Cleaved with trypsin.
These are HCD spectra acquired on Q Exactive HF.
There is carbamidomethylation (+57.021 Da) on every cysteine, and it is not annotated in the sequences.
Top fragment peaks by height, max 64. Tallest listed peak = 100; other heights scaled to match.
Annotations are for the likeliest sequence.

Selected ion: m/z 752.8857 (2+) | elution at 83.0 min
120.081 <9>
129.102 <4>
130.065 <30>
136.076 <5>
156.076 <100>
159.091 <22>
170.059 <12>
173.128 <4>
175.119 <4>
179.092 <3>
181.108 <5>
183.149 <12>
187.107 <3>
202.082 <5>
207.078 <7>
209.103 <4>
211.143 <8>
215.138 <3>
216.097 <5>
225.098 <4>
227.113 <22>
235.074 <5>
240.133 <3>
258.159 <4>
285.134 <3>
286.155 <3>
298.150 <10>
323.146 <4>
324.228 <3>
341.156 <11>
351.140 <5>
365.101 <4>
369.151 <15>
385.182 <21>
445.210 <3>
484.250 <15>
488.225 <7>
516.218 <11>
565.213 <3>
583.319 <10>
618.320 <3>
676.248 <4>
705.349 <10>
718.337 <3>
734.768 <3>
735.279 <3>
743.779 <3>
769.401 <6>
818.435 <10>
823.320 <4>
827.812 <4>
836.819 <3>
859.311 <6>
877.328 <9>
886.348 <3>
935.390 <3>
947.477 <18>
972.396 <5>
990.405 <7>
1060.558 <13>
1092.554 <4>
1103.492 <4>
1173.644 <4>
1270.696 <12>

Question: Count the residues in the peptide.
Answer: Peptide length = 13 residues.

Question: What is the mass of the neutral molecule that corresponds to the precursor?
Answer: It comes to 1503.757 Da, via (m/z − 1.00728) × 2.

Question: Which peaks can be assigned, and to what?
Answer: y1 175.119, a2 207.078, b2 235.074, b4 445.210, y5 618.320, y6 705.349, y7 818.435, y8 947.477, y9 1060.558, y10 1173.644, y11 1270.696

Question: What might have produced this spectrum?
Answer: M[+15.9949]SPLLELSSENLR (high, 99%)

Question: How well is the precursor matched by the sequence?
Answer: By calculation the m/z is 752.8874, which means an error of -2.3 ppm.